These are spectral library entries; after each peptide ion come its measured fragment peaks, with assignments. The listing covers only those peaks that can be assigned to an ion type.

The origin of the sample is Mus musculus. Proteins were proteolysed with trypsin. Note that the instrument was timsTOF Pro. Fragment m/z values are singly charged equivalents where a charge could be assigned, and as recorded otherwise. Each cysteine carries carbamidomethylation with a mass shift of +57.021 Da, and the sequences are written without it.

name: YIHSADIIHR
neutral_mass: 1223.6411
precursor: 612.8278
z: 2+
masses: [249.159, 295.149, 396.202, 408.241, 414.206, 425.260, 522.294, 531.299, 538.346, 603.819, 653.376, 687.302, 724.408, 782.383, 794.418, 811.442, 930.479, 931.465, 948.503]
heights: [3, 5, 5, 4, 5, 5, 8, 17, 28, 9, 13, 7, 64, 5, 6, 100, 19, 4, 76]
annotation: ["a2", "y2-NH3", "b3-H2O", "y3-NH3", "b3", "y3", "y9-H2O^2", "y9^2", "y4", "prec-H2O^2", "y5", "b6", "y6", "b7-H2O", "y7-NH3", "y7", "y8-H2O", "y8-NH3", "y8"]
Conf.: near certain, 99%